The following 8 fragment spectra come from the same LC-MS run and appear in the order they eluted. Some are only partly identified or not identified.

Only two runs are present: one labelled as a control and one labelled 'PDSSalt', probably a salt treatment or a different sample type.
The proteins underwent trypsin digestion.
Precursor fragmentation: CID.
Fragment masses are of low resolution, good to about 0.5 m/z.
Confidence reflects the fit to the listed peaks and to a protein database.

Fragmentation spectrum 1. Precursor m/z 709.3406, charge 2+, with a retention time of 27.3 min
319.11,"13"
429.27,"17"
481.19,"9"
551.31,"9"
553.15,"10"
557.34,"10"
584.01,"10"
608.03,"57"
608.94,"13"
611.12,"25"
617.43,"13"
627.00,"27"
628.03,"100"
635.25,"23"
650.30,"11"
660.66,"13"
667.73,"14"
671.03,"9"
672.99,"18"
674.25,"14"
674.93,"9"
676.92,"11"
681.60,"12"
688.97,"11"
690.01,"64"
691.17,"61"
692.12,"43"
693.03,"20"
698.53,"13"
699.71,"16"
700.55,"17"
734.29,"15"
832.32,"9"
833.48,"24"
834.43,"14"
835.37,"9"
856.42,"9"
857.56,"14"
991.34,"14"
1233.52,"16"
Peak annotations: 319.11 y3+; 635.25 y6+; 700.55 precursor-H2O++; 734.29 y7+; 991.34 y9+; 1233.52 y12+
Top hit: IAGGQQEVC(+57.02)GVGDK
Certainty: very likely

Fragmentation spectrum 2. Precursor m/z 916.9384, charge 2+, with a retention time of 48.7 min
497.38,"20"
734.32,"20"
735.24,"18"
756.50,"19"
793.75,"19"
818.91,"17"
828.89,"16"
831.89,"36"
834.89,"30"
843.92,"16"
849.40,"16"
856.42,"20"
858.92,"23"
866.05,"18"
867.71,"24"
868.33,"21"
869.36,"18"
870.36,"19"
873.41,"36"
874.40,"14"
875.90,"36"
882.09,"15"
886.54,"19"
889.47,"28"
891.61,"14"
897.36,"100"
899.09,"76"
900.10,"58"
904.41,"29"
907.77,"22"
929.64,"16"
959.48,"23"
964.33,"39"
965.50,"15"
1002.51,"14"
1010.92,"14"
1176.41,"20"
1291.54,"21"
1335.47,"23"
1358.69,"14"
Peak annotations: 831.89 y15++; 849.40 y7+; 907.77 precursor-H2O++; 964.33 y8+; 965.50 y8+ isotope; 1176.41 y10+; 1291.54 y11+; 1358.69 b13+
Top hit: AVQDGADVIDC(+57.02)DVQVTK
Certainty: very likely

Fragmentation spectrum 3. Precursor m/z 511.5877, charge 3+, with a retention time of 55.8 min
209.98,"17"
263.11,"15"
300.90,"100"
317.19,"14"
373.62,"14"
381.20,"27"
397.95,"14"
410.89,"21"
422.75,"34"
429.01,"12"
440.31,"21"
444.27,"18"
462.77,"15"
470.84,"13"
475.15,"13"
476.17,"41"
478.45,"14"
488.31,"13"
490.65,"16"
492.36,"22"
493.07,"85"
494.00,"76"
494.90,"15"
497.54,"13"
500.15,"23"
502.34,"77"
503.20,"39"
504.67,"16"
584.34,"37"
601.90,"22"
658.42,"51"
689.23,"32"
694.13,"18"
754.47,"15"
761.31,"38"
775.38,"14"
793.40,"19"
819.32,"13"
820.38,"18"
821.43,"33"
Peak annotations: 373.62 b7++; 422.75 y8++; 444.27 y4+; 601.90 b11++; 658.42 y6+; 689.23 b6+; 694.13 b13++
Top hit: FEDPAEGEDVLIAK
Certainty: toss-up

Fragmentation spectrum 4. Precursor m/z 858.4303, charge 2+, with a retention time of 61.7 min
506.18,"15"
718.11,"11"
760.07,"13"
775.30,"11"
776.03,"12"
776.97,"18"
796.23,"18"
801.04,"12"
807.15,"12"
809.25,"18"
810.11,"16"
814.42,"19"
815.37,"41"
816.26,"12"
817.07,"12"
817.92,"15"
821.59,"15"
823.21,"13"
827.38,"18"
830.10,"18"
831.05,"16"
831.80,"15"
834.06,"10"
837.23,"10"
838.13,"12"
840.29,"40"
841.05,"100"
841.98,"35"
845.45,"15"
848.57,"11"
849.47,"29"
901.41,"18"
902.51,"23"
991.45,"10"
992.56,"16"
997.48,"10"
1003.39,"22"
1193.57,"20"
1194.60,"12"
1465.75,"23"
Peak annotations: 814.42 b7+; 815.37 y9+; 816.26 y9+ isotope; 849.47 precursor-H2O++; 901.41 b8+; 902.51 y10+; 1003.39 y11+; 1465.75 y15+
Top hit: HIDFSLTSPFGGGPAGR
Certainty: very likely

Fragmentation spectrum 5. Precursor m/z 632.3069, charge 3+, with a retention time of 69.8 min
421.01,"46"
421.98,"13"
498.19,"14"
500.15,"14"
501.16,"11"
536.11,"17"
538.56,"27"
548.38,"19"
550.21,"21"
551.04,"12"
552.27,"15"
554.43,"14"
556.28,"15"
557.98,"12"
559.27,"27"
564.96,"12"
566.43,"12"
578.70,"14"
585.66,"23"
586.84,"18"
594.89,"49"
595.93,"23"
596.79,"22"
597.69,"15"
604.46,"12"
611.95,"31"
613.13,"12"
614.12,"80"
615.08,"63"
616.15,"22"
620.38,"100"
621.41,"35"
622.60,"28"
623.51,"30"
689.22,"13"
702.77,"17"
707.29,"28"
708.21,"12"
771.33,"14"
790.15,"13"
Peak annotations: 559.27 y10++; 594.89 y11++ or b11++; 620.38 y5+; 621.41 y5+ isotope; 689.22 b6-H2O+ or y6-H2O+; 707.29 y6+ or b6+
Top hit: FSPNNFAPTIVSGSWDR
Certainty: toss-up

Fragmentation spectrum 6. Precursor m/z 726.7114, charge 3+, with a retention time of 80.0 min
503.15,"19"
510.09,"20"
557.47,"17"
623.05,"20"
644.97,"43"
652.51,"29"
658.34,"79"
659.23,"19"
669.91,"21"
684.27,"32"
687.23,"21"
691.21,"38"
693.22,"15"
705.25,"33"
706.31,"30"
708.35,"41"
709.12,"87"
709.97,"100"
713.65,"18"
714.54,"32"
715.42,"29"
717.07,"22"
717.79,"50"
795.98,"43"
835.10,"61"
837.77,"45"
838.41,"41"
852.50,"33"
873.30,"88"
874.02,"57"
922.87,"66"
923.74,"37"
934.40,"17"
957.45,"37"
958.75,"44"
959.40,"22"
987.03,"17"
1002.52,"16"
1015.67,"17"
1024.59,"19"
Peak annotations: 510.09 b5+; 557.47 y10++; 623.05 y11++; 687.23 y12++; 795.98 b15++; 835.10 y15++; 852.50 b16++; 934.40 b9+; 959.40 b18++; 1002.52 b19++
Top hit: SPPDIPVVEMPEDLALNVSR
Certainty: very likely

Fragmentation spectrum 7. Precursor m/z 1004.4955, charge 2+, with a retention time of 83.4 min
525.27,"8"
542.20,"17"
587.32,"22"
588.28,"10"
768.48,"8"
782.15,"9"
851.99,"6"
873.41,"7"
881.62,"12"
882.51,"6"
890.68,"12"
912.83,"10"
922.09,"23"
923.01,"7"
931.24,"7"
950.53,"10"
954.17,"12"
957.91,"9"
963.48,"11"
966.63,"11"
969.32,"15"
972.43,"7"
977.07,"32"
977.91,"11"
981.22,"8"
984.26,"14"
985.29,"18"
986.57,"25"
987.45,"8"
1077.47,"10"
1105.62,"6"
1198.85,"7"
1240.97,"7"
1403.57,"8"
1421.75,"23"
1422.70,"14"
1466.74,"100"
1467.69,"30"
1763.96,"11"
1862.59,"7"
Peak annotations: 525.27 b5-NH3+; 542.20 b5+; 587.32 y5+; 588.28 y5+ isotope; 963.48 y8-NH3+; 969.32 y16++; 1077.47 y9+; 1421.75 b12+; 1422.70 b12+ isotope; 1466.74 y12+; 1467.69 y12+ isotope
Top hit: ANLGWPYEPFFVPEDVK
Certainty: very likely

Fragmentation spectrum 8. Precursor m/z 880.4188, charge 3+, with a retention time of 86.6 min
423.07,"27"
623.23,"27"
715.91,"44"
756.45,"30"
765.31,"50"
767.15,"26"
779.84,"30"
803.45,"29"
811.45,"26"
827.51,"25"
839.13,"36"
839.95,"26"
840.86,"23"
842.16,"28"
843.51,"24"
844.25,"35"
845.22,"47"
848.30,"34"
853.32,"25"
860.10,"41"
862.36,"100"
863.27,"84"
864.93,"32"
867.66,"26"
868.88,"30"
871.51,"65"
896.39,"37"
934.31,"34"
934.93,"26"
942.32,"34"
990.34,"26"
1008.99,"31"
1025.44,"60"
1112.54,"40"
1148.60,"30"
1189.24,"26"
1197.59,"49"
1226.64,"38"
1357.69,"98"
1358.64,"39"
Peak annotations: 623.23 y5+; 756.45 b7+; 827.51 b8+; 896.39 y8+; 942.32 y17++; 1008.99 b19++; 1197.59 b22++
Top hit: VENQEGVANFDDILAQSDAFMVAR
Certainty: toss-up